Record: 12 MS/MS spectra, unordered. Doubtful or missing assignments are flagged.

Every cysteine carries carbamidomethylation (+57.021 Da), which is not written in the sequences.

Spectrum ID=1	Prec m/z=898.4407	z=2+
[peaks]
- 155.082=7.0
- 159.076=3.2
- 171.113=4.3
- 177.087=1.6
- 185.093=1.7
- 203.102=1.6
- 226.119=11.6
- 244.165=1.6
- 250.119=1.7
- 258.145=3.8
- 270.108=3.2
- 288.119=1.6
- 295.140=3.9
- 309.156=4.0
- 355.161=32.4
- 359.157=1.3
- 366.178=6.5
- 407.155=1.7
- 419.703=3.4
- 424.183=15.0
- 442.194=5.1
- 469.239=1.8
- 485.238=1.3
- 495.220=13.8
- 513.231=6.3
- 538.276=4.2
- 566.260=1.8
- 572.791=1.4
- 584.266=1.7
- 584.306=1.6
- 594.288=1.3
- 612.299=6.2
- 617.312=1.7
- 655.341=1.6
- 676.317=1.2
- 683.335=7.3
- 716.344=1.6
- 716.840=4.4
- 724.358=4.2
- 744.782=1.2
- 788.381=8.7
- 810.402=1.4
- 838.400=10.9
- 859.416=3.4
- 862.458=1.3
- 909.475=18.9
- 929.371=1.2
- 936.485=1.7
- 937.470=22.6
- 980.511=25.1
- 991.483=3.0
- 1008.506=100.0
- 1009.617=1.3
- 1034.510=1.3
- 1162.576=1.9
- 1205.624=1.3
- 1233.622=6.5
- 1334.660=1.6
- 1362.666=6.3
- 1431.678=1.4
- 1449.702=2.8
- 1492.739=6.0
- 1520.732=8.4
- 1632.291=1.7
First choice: RSFFWNVAPGAESAVAS
Assignment confidence: 0.99
Theoretical neutral mass: 1794.8689 Da
Intensity explained: 78%
Cleavages seen: 11 of 16
Precursor neutral mass: 1794.867 Da
Peak identities:
155.082,int(PG)
159.076,y2-H2O+
171.113,int(VA)
177.087,y2+
226.119,int(APG)
258.145,y3-H2O+
270.108,int(AES-H2O)
288.119,int(AES)
355.161,int(PGAE)
359.157,int(AESA)
442.194,int(PGAES)
513.231,int(PGAESA)
538.276,b4+
572.791,b10-H2O++
617.312,b11++
716.344,b13-H2O++
716.840,b13-NH3++
724.358,b5+
788.381,y9+
810.402,b15++
838.400,b6+
859.416,y10+
909.475,a7+
937.470,b7+
980.511,a8+
991.483,b8-NH3+
1008.506,b8+
1162.576,b10+
1205.624,a11+
1233.622,b11+
1334.660,a12+
1362.666,b12+
1431.678,b13-H2O+
1449.702,b13+
1492.739,a14+
1520.732,b14+

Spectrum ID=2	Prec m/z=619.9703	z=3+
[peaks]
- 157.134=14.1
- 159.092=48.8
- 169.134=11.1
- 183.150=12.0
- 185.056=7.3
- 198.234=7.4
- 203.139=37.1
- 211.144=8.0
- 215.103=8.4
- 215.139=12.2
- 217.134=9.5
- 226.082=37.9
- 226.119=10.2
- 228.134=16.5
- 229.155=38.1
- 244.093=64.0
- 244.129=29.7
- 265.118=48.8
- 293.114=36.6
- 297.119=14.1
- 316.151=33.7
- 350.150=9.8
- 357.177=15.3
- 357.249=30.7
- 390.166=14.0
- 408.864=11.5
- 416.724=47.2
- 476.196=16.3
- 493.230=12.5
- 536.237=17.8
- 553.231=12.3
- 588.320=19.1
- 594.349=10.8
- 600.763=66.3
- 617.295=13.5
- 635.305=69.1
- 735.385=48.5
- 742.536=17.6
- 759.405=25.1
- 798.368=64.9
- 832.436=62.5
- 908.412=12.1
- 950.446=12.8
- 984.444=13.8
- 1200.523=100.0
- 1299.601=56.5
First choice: YEDKVYWTDVINEAI
Assignment confidence: 0.99
Theoretical neutral mass: 1856.8832 Da
Intensity explained: 61%
Cleavages seen: 8 of 14
Precursor neutral mass: 1856.889 Da
Peak identities:
159.092,imm(W)
203.139,y2+
215.103,int(DV)
226.082,int(NE-H2O)
228.134,int(IN)
244.093,int(NE)
244.129,int(DK)
265.118,a2+
293.114,b2+
316.151,int(TDV)
350.150,int(YW)
357.177,int(INE)
536.237,b4+
600.763,b9++
617.295,b5-H2O+
635.305,b5+
798.368,b6+
984.444,b7+
1200.523,b9+
1299.601,b10+

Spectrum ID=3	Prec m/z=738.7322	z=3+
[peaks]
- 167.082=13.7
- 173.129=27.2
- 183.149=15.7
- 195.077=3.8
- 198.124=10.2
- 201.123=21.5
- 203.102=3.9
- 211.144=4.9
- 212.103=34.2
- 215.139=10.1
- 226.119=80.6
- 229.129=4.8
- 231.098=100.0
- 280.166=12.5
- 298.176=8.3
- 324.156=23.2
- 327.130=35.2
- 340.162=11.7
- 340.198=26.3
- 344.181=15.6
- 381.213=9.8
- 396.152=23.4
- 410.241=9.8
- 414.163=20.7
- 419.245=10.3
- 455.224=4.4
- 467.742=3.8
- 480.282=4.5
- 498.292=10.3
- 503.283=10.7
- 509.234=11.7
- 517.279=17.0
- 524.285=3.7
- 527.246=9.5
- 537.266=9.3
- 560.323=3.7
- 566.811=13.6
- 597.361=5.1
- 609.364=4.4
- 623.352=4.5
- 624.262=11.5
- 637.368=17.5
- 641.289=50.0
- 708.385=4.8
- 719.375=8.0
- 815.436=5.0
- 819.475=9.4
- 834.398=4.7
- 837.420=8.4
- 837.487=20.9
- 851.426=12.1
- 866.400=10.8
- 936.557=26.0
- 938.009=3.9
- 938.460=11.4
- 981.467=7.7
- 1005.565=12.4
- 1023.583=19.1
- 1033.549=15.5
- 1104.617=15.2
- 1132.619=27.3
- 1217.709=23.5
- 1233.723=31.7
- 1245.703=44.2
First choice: PNKPTVTVVSPLPNDSINPQP
Assignment confidence: 0.90
Theoretical neutral mass: 2213.1692 Da
Intensity explained: 50%
Cleavages seen: 8 of 20
Precursor neutral mass: 2213.175 Da
Peak identities:
195.077,b2-NH3+
212.103,b2+
226.119,y2-H2O+
280.166,int(PTV-H2O)
298.176,int(PTV)
324.156,y3-NH3+
327.130,int(PND)
340.162,int(NPQ)
340.198,b3+
410.241,b8-H2O++
414.163,int(PNDS)
419.245,b8++
455.224,y4+
498.292,int(PTVTV)
527.246,int(PNDSI)
537.266,int(PLPND)
597.361,int(PTVTVV)
637.368,b6+
641.289,int(PNDSIN)
815.436,b16-NH3++
819.475,b8-H2O+
837.487,b8+
866.400,y8-H2O+
936.557,b9+
981.467,y9+
1005.565,b10-H2O+
1023.583,b10+
1233.723,b12+

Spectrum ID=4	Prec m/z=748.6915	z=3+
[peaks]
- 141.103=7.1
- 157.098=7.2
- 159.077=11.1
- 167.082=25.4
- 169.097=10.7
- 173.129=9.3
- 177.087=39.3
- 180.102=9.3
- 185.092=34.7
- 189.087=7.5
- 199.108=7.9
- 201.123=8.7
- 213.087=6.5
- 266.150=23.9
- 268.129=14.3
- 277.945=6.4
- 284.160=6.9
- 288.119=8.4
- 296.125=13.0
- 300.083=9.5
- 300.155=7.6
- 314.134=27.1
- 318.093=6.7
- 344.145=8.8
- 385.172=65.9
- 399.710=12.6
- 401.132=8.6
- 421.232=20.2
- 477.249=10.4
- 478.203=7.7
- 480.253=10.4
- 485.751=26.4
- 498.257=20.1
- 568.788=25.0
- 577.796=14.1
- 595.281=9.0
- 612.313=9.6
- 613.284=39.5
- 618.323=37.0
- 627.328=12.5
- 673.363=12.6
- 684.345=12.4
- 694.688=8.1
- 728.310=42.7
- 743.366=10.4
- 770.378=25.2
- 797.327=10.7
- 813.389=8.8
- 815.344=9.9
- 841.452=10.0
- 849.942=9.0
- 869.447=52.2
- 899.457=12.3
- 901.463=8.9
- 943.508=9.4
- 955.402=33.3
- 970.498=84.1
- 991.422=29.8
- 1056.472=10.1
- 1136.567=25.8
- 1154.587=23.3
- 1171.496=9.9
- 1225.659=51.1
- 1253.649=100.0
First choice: APETRSQVTPSVPSEALDDSTG
Assignment confidence: 0.90
Theoretical neutral mass: 2243.0553 Da
Intensity explained: 73%
Cleavages seen: 7 of 21
Precursor neutral mass: 2243.053 Da
Peak identities:
141.103,a2+
157.098,int(PS-CO)
159.077,y2-H2O+
167.082,int(PS-H2O)
169.097,b2+
173.129,int(VT-CO)
177.087,y2+
185.092,int(PS)
189.087,int(ST)
199.108,int(TP)
201.123,int(VT)
266.150,int(PSV-H2O)
284.160,int(PSV)
288.119,int(SEA)
296.125,int(PSE-H2O)
300.083,int(DDS-H2O)
300.155,int(ALD)
314.134,int(PSE)
318.093,int(DDS)
344.145,int(LDD)
385.172,int(PSEA)
485.751,b9++
498.257,int(PSEAL)
568.788,b11-H2O++
577.796,b11++
613.284,int(PSEALD)
618.323,b12-H2O++
627.328,b12++
770.378,b7+
841.452,a8+
869.447,b8+
970.498,b9+
991.422,y10+
1136.567,b11-H2O+
1154.587,b11+
1225.659,a12+
1253.649,b12+

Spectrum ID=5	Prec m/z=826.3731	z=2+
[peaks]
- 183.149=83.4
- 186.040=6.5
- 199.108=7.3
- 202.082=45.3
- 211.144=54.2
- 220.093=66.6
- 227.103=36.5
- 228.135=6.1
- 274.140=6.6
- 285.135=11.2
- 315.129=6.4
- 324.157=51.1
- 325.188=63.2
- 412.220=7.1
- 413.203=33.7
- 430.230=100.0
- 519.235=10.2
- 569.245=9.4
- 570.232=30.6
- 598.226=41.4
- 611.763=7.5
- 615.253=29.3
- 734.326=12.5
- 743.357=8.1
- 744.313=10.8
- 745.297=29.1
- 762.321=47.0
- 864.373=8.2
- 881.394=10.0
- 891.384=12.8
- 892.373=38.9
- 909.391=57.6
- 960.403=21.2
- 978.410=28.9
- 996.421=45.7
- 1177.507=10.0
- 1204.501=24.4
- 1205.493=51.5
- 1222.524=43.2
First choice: QDAYHFFSPEPLNS
Assignment confidence: 0.99
Theoretical neutral mass: 1650.7314 Da
Intensity explained: 89%
Cleavages seen: 7 of 13
Precursor neutral mass: 1650.732 Da
Peak identities:
183.149,int(PL-CO)
199.108,int(PE-CO)
202.082,y2-H2O+
211.144,int(PL)
220.093,y2+
227.103,int(PE)
228.135,int(LN)
285.135,int(HF)
315.129,b3+
324.157,int(PEP)
325.188,int(PLN)
412.220,y4-H2O+
413.203,y4-NH3+
430.230,y4+
519.235,int(AYHF)
598.226,b5-NH3+
611.763,b10++
615.253,b5+
734.326,a6+
743.357,y7+
744.313,b6-H2O+
745.297,b6-NH3+
762.321,b6+
881.394,a7+
891.384,b7-H2O+
909.391,b7+
978.410,b8-H2O+
996.421,b8+
1204.501,b10-H2O+
1205.493,b10-NH3+
1222.524,b10+

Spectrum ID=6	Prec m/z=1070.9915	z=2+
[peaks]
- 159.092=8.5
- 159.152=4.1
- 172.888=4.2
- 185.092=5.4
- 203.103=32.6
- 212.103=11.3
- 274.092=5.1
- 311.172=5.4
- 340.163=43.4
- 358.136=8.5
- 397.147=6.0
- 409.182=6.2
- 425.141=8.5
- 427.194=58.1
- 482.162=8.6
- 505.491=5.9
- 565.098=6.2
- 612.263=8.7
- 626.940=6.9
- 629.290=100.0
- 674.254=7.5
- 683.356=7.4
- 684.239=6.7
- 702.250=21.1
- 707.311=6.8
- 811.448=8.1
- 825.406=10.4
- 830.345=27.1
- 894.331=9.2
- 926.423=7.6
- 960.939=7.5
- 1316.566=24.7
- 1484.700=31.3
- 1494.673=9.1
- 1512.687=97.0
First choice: DDGHGGYKPFQNPVPNQSPS
Assignment confidence: 0.90
Theoretical neutral mass: 2139.9610 Da
Intensity explained: 87%
Cleavages seen: 9 of 19
Precursor neutral mass: 2139.968 Da
Peak identities:
185.092,y2-H2O+
203.103,y2+
212.103,int(NP)
311.172,int(NPV)
340.163,int(QNP)
397.147,a4+
425.141,b4+
427.194,int(PNQS)
482.162,b5+
612.263,y6-NH3+
629.290,y6+
674.254,a7+
684.239,b7-H2O+
702.250,b7+
707.311,b13++
825.406,y8+
830.345,b8+
926.423,b17++
960.939,b18-H2O++
1316.566,b12+
1484.700,a14+
1494.673,b14-H2O+
1512.687,b14+

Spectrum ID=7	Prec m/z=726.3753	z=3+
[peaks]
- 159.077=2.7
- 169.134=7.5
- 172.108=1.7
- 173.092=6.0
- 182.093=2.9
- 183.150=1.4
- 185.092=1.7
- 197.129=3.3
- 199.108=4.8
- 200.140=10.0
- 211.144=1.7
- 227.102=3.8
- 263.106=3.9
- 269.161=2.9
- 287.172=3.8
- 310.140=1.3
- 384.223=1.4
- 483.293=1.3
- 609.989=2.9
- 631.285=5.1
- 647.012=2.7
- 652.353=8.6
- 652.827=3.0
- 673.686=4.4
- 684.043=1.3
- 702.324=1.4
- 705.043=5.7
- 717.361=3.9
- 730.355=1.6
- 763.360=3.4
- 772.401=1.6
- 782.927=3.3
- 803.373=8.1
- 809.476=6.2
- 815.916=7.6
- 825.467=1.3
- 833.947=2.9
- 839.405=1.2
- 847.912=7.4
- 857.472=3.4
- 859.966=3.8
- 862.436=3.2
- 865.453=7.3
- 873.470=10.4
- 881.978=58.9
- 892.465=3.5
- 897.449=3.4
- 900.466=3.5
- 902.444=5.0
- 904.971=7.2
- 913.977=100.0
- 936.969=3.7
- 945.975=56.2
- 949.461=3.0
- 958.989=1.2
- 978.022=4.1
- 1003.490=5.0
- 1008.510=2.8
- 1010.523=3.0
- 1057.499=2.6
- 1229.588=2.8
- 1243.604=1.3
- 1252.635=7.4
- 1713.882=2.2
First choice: no peptide assigned
Precursor neutral mass: 2176.104 Da

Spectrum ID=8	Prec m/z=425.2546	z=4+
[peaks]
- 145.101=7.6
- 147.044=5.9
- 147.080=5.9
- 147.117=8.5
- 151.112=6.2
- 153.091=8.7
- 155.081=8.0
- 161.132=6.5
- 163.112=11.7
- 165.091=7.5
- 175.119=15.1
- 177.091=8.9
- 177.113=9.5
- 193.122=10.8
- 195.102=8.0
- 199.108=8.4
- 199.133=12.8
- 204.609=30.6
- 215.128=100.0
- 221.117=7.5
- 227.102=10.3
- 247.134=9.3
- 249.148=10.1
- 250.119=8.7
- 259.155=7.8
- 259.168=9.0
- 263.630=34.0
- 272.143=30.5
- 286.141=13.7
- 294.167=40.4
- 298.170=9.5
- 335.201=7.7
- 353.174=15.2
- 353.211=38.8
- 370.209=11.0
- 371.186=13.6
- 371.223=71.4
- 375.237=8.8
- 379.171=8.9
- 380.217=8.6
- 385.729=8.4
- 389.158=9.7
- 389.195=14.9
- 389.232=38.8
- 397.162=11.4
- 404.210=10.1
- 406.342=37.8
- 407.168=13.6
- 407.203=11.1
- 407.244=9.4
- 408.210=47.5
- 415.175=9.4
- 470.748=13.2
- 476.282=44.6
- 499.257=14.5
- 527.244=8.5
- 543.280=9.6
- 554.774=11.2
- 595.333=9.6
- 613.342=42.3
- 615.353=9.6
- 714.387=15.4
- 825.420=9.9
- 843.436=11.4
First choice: unidentified
Precursor neutral mass: 1696.989 Da

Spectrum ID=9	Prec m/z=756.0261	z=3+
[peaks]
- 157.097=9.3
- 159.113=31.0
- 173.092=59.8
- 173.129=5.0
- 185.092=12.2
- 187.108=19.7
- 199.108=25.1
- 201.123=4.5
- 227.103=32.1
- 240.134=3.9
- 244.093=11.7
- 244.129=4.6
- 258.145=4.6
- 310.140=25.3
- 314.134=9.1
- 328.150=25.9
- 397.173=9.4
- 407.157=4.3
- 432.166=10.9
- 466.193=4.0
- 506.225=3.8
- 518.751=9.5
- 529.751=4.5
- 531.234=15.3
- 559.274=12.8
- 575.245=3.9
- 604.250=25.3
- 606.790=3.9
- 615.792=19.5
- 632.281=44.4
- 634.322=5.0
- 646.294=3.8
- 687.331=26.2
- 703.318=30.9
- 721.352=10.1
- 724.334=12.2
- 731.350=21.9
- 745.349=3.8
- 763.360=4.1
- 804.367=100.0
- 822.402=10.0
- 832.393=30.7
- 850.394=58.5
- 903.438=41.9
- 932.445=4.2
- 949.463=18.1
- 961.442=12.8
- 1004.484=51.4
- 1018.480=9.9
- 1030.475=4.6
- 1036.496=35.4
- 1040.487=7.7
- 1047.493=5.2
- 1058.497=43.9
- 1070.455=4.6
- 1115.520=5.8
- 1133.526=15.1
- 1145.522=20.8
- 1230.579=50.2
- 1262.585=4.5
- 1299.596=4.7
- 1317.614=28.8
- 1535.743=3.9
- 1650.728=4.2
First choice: GVTSSVGTMQGAGPSTGAEEPFAK
Assignment confidence: 0.65
Precursor neutral mass: 2265.056 Da
Peak identities:
157.097,b2+
201.123,y2-NH3+
240.134,b3-H2O+
244.129,int(SVG)
258.145,b3+
518.751,y10++
932.445,y9-NH3+
949.463,y9+
1018.480,y10-H2O+
1036.496,y10+
1058.497,b12-H2O+
1115.520,b13-H2O+
1133.526,b13+
1230.579,b14+
1299.596,b15-H2O+
1317.614,b15+

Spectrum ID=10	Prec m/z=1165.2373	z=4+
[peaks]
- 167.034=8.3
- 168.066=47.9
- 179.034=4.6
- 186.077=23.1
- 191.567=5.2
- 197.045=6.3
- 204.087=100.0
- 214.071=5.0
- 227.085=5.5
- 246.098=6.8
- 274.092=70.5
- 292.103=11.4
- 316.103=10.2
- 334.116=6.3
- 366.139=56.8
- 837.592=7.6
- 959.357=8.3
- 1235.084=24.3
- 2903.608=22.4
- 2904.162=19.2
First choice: unknown
Precursor neutral mass: 4656.920 Da

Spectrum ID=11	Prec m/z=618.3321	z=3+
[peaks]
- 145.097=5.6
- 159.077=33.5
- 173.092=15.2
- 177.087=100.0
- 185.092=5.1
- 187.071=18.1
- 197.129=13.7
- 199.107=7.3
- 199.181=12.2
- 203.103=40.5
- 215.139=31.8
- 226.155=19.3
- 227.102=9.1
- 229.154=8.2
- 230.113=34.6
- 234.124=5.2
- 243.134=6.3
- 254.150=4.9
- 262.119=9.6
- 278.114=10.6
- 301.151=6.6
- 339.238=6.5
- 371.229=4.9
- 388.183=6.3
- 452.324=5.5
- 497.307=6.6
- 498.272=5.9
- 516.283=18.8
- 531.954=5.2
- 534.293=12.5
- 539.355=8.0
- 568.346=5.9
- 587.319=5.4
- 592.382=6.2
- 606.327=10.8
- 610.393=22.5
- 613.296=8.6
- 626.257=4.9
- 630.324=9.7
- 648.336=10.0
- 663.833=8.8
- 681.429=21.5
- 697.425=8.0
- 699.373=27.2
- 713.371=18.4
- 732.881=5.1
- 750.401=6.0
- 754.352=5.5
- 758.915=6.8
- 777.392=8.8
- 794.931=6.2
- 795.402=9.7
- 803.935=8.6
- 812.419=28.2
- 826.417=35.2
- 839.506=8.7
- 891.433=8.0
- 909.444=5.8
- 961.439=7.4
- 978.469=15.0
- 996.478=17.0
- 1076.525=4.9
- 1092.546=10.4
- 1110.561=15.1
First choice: no reliable match
Precursor neutral mass: 1851.974 Da

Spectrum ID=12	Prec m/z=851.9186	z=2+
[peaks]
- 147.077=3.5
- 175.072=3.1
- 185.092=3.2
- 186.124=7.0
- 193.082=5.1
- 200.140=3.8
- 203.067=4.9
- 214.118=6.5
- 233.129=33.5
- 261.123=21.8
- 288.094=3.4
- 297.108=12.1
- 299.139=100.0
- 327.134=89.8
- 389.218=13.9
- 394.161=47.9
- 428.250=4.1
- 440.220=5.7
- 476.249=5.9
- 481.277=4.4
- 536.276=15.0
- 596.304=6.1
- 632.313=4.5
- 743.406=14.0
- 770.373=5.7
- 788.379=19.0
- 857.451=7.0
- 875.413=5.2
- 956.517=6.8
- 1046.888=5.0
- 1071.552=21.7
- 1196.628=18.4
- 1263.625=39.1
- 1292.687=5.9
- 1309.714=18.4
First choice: none found
Precursor neutral mass: 1701.823 Da

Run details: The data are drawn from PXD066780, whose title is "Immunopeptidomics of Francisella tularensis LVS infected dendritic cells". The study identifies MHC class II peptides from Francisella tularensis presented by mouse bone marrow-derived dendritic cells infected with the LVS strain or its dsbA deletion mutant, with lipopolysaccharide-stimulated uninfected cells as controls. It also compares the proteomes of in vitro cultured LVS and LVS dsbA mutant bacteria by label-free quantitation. These peptides were analyzed without prior protease digestion. Data acquired on Q Exactive.